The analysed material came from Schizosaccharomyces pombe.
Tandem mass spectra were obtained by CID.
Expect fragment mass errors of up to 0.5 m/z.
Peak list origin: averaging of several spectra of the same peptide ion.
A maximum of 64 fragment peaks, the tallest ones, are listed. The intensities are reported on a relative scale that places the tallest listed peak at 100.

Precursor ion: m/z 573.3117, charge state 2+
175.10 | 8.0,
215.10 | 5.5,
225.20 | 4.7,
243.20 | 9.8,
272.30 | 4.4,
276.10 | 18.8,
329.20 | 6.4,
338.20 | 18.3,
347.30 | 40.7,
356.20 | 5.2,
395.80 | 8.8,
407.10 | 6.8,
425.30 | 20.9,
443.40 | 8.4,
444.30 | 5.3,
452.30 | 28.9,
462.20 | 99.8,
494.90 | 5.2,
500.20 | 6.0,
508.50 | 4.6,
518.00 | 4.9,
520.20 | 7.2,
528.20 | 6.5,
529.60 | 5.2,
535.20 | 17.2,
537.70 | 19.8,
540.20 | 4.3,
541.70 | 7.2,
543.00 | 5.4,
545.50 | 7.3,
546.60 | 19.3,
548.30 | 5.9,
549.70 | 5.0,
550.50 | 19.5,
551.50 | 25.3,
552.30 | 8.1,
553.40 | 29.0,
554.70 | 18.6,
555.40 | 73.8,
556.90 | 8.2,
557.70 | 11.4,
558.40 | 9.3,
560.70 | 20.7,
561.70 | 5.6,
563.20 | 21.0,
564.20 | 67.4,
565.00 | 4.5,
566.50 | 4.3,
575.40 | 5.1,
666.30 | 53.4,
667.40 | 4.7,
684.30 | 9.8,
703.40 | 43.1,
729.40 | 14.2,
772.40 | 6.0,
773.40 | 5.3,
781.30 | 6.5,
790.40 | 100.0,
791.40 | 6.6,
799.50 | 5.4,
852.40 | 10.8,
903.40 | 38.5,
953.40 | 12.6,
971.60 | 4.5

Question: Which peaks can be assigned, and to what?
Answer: 175.10 is y1; 276.10 is y2; 347.30 is y3; 462.20 is y4; 575.40 is y5; 703.40 is y6; 790.40 is y7; 395.80 is y7(2+); 903.40 is y8; 452.30 is y8(2+); 243.20 is b2; 356.20 is b3; 684.30 is b6; 799.50 is b7; 971.60 is b9; 329.20 is y3-H2O; 772.40 is y7-H2O; 225.20 is b2-H2O; 338.20 is b3-H2O; 425.30 is b4-H2O; 666.30 is b6-H2O; 781.30 is b7-H2O; 852.40 is b8-H2O; 953.40 is b9-H2O; 215.10 is a2; 443.40 is y8-H2O(2+) or b4; 564.20 is prec-H2O(2+); 791.40 is y7 iso1

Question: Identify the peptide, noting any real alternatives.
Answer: ELLSQIDATR, probability 0.99

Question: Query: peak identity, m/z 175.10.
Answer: m/z 175.10 corresponds to y1, i.e. the last residue (R), charge 1+.

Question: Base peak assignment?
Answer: The identity of the m/z 790.40 peak is y7: the last 7 residues (SQIDATR), charge 1+.

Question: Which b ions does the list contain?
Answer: b2, b3, b6, b7 and b9.

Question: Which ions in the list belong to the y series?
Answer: y1, y2, y3, y4, y5, y6, y7 and y8.